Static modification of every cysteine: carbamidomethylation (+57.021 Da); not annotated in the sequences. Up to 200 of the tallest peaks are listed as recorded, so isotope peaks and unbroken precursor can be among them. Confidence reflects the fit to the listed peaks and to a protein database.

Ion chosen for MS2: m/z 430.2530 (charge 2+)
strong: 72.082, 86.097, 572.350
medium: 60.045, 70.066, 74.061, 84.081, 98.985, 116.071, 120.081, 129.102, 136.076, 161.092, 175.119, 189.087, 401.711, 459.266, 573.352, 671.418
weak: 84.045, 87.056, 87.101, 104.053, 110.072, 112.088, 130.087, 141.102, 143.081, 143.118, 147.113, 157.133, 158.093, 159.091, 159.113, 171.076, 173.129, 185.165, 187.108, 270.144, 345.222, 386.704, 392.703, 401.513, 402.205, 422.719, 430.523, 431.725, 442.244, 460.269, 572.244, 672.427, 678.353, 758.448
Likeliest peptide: TSVLNGLR
Confidence in the match: 0.99
Modified residues: none
Mass error: -1.0 ppm
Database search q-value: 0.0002
Taxon: Arabidopsis thaliana
Fragment assignments:
| m/z | ion |
|---|---|
| 60.045 | imm(S) |
| 72.082 | imm(V) |
| 74.061 | a1 |
| 86.097 | imm(L/I) |
| 87.056 | imm(N) |
| 87.101 | imm(L/I) M+1 |
| 112.088 | imm(R-NH3) |
| 158.093 | y1-NH3 |
| 159.113 | SV-CO internal |
| 161.092 | a2 |
| 171.076 | b2-H2O |
| 175.119 | y1 |
| 187.108 | SV internal |
| 189.087 | b2 |
| 270.144 | b3-H2O |
| 345.222 | y3 |
| 442.244 | y4-NH3 |
| 459.266 | y4 |
| 460.269 | y4 M+1 |
| 572.350 | y5 |
| 573.352 | y5 M+1 |
| 671.418 | y6 |
| 672.427 | y6 M+1 |
| 758.448 | y7 |

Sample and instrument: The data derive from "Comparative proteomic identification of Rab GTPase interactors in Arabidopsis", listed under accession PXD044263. Derived from Arabidopsis thaliana. The sample: strain: Col-0; material: roots; treatment: naphthyl acetic acid; dose: 5 µM; time: 3 days after treatment (17 days growth); medium: 0.3x Murashige and Skoog, 1% sucrose, liquid; extract: anti-GFP co-immunoprecipitation of crosslinked microsomes. The digesting enzyme was trypsin. The instrument used was Q Exactive.